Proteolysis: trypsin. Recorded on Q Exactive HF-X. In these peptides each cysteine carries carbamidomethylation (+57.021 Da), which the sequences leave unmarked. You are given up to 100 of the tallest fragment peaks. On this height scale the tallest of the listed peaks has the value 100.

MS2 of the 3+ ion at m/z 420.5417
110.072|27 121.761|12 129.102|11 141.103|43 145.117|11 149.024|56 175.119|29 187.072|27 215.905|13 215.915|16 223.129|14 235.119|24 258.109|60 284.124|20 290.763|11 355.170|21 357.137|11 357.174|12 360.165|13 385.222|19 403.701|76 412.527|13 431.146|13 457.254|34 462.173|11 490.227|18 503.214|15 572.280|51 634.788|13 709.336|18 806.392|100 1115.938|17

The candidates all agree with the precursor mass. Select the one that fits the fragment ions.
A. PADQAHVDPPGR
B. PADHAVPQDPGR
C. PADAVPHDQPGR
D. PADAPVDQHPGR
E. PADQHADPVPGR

The answer is C. How many b and y ions does each candidate match? 2 for A, 3 for B, 8 for C, 4 for D and 2 for E.

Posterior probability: 0.99
Fragment assignments: 806.392 -> y7, 403.701 -> y7++, 258.109 -> ADA internal, 572.280 -> y5, 141.103 -> a2, 457.254 -> y4, 175.119 -> y1, 110.072 -> H immonium, 187.072 -> AD internal, 235.119 -> PH internal, 355.170 -> y6++, 284.124 -> b3, 709.336 -> y6